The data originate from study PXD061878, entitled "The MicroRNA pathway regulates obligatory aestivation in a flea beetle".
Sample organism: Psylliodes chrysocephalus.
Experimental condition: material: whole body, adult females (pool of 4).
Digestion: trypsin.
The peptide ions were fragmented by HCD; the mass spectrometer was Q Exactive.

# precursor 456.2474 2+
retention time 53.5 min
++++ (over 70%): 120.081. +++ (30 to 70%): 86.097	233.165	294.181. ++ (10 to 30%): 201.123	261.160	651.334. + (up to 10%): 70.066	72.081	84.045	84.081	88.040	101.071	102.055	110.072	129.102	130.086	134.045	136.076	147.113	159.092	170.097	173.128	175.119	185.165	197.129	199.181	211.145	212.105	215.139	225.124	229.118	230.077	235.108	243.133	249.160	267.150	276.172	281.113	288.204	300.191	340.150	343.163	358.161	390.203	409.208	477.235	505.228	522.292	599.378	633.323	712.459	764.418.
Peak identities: 147.113 [y(1)], 294.181 [y(2)], 409.208 [y(3)], 522.292 [y(4)], 651.334 [y(5)], 764.418 [y(6)], 261.160 [b(2)], 390.203 [b(3)], 129.102 [y(1)-H2O], 130.086 [y(1)-NH3], 276.172 [y(2)-H2O], 633.323 [y(5)-H2O], 233.165 [a(2)], 201.123 [internal-LD-CO], 215.139 [internal-LE-CO], 225.124 [internal-LE-H2O], 229.118 [internal-LD], 243.133 [internal-LE], 340.150 [internal-ELD-H2O], 358.161 [internal-ELD], 505.228 [internal-ELDF], 84.045 [imm. E-H2O], 84.081 [imm. K-NH3], 86.097 [imm. L/I], 88.040 [imm. D], 102.055 [imm. E], 120.081 [imm. F]
Suggested sequence: FLELDFK (confident)
Theoretical neutral mass: 910.4800 Da; Error: +0.2 ppm; Intensity explained: 85%; Cleavages seen: 6 of 6; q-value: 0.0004; Protein match: Serpin domain-containing protein (PSYICH_LOCUS15020, A0A9P0GGI6); Protein positions: 234-240; Observed mass: 910.480 Da; Stretches of unproven order: none